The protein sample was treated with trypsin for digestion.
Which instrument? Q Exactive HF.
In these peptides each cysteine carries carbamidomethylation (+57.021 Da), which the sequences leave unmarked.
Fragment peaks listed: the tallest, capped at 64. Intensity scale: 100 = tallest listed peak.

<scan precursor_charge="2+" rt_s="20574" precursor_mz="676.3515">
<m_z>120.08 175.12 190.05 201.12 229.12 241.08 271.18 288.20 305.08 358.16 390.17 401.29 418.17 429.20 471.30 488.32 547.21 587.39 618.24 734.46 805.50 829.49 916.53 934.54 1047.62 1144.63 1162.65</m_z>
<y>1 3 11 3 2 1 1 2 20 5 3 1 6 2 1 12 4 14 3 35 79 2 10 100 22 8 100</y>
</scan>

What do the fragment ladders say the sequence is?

Precursor neutral mass is 1350.688 Da (m/z 676.3515, charge state 2+).

Here is the y series, read from the C-terminus and starting from water plus a proton (19.018):
y1 175.12: +156.10 = R
y2 288.20: +113.08 = L/I
y3 401.29: +113.09 = L/I
y4 488.32: +87.03 = S
y5 587.39: +99.07 = V
y6 734.46: +147.07 = F
y7 805.50: +71.04 = A
y8 934.54: +129.04 = E
y9 1047.62: +113.08 = L/I
y10 1162.65: +115.03 = D
From the last y ion up to MH+: 189.05 = M(+15.99) with the terminal +42.01

b-ion ladder, read starting at the N-terminus, from a single proton (1.007):
b1 190.05: +189.04 = M(+15.99) with the terminal +42.01
b2 305.08: +115.03 = D
b3 418.17: +113.09 = L/I
b4 547.21: +129.04 = E
b5 618.24: +71.03 = A

Spectrum assigned to [Acetyl]-M[Oxidation]DLEAFVSLLR (calc. 1350.685 Da). The steps do not tell L from I, so the letters chosen there are not shown by the ladders.

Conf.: high, 99%
Annotation: y1 175.12 | y2 288.20 | y3 401.29 | y4 488.32 | y5 587.39 | y6 734.46 | y7 805.50 | y8 934.54 | y9 1047.62 | y10 1162.65 | b1 190.05 | b2 305.08 | b3 418.17 | b4 547.21 | b5 618.24 | y2-NH3 271.18 | y4-NH3 471.30 | y8-H2O 916.53 | y10-H2O 1144.63 | b2-CH4SO 241.08 | a3 390.17 | internal SL 201.12 | internal DL 229.12 | internal DLE 358.16 | internal DLEA 429.20 | imm. F 120.08